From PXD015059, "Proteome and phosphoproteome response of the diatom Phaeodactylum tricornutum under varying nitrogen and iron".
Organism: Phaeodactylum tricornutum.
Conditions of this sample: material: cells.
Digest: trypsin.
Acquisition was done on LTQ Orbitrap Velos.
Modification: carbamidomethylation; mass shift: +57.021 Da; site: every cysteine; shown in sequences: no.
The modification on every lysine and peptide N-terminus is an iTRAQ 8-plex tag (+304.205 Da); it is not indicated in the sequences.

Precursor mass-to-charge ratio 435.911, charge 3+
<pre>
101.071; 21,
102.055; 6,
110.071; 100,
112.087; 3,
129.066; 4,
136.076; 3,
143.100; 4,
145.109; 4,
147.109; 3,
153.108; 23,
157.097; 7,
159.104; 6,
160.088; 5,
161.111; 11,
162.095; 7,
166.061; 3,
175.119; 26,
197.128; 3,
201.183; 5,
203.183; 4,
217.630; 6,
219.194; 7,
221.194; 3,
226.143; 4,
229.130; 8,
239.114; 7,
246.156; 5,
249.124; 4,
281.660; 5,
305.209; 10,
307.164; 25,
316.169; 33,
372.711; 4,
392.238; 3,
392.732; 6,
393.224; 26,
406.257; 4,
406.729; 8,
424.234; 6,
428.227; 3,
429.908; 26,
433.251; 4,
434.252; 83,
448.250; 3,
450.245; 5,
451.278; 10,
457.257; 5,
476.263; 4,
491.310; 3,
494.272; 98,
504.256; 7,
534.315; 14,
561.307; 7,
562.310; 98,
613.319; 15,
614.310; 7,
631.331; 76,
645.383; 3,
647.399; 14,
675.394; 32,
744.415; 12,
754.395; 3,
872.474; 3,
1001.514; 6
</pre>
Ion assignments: [(175.119, "y1 +R"), (246.156, "y2 +A"), (393.224, "y3 +F"), (494.272, "y4 +T"), (631.331, "y5 +H"), (316.169, "y5++"), (744.415, "y6 +I"), (372.711, "y6++"), (872.474, "y7 +Q"), (434.252, "b1 +E"), (562.310, "b2 +Q"), (675.394, "b3 +I"), (406.729, "b4++ +H"), (457.257, "b5++ +T"), (229.130, "y2-NH3"), (476.263, "y4-H2O"), (613.319, "y5-H2O"), (614.310, "y5-NH3"), (307.164, "y5-H2O++"), (428.227, "y7-NH3++"), (448.250, "b5-H2O++"), (406.257, "a1"), (534.315, "a2"), (647.399, "a3"), (429.908, "precursor-H2O+++"), (239.114, "HT internal"), (249.124, "TF internal"), (101.071, "Q immonium"), (102.055, "E immonium"), (110.071, "H immonium"), (112.087, "R-NH3 immonium")]
Top candidate: EQIHTFAR, very high, 99%
PTMs: only the fixed ones; Formula: C51[13C]7H92N17[15N]O16; Share of listed intensity explained: 80%; Cleavages seen: 7 of 7; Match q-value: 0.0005; Protein match: Exocyst complex component Sec8 (PTTT1_LOCUS11858, A0A8J9SYZ9); Protein positions: 449-456; Taxon: Phaeodactylum tricornutum